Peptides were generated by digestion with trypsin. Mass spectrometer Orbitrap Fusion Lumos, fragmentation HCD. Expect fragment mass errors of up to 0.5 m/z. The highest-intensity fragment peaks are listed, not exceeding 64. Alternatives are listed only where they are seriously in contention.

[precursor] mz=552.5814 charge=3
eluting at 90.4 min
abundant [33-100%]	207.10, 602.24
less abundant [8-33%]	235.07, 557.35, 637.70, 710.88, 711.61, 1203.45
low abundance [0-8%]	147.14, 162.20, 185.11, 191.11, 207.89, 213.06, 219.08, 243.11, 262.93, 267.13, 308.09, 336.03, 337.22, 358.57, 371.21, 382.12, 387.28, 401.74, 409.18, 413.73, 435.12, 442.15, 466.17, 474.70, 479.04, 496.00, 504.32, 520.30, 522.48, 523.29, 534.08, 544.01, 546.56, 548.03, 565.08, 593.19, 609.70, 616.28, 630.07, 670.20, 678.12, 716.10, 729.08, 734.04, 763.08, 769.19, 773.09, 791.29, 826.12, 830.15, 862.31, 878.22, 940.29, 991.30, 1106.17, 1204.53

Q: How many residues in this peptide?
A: Residues: 13.

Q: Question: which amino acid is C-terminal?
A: K = lysine.

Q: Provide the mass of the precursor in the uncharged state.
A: Computed: 1654.722 Da. Method: (m/z − 1.00728) × 3.

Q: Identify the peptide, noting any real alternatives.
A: SFFAPDC[Nethylmaleimide]FHFNAK
Conf.: 0.99

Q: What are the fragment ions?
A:
147.14,y1+
479.04,y4+
616.28,y5+
991.30,y7+
1203.45,y9+
602.24,y9++
637.70,y10++
711.61,y11++
235.07,b2+
593.19,y9-H2O++
435.12,b4-H2O+
710.88,b11-H2O++
207.10,a2+
1204.53,y9+ isotope

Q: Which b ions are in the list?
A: b2.